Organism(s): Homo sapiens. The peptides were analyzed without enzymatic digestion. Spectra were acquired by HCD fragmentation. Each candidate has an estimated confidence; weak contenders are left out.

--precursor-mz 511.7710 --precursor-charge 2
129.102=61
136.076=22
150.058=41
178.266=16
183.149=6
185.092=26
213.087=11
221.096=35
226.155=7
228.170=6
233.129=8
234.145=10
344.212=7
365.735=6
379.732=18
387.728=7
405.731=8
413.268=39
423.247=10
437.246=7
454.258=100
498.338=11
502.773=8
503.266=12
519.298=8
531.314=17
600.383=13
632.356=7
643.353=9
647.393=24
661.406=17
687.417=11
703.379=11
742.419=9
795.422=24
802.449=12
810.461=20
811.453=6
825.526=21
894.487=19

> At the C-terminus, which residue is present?
Methionine, symbol M.

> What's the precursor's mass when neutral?
Using (m/z − 1.00728) × 2, the mass is 1021.527 Da.

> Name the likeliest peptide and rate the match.
DPYKKAVAM 99%

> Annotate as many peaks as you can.
imm(Y) = 136.076 | y_1 = 150.058 | a_2 = 185.092 | b_2 = 213.087 | y_2 = 221.096 | y_7^2+ = 405.731 | b_8^2+ = 437.246 | y_8^2+ = 454.258 | y_5 = 519.298 | y_6 = 647.393 | int. PYKKAV = 687.417 | b_6 = 703.379 | b_7 = 802.449 | y_7 = 810.461

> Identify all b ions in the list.
b2, b6, b7 and b8.

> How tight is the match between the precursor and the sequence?
The expected m/z is 511.7706, making the error +0.8 ppm.

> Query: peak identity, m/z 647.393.
The ion observed at m/z 647.393 is y_6. It represents the last 6 residues (KKAVAM), charge 1+.

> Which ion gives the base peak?
Assignment for m/z 454.258: y_8^2+, i.e. the last 8 residues (PYKKAVAM), charge 2+.